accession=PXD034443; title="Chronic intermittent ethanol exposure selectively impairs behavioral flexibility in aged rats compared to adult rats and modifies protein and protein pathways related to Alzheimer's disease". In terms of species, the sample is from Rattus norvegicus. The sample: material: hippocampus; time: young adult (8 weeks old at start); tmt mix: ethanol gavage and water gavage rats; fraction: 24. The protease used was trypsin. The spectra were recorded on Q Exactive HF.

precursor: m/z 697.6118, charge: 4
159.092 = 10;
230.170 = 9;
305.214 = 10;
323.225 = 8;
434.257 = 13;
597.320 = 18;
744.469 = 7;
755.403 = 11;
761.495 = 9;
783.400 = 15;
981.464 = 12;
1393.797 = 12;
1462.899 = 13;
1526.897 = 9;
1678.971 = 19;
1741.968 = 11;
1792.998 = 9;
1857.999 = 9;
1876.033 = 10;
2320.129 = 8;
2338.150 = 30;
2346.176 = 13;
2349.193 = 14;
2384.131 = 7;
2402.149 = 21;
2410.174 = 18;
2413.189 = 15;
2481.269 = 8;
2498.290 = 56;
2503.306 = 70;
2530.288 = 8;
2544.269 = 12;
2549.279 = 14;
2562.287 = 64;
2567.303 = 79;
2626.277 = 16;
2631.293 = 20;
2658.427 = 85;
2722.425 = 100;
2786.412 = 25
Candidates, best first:
1. [TMTpro]-EYWM[Oxidation]DSEGEM[Oxidation]K[TMTpro]PGRK[TMTpro] (90%)
Elemental formula: C103[13C]21H194N24[15N]6O37S2
Error: -0.3 ppm
Explained intensity: 17%
Backbone bonds with an ion: 6 of 14
Species: Rattus norvegicus
Neutral mass: 2786.418 Da
Residues whose order the peaks leave open: D5-E7, G8-K11, P12-K15
Assigned peaks:
- y4, 761.50
- y8, 1526.90
- y11 +DSE, 1858.00
- b1 +[TMTpro]-E, 434.26
- b2 +Y, 597.32
- b3 +W, 783.40
- y4-NH3, 744.47
- y8-CH4SO, 1462.90
- y10-CH4SO, 1678.97
- b5-CH4SO, 981.46
- a3, 755.40
- W immonium, 159.09
- whole tag, 305.21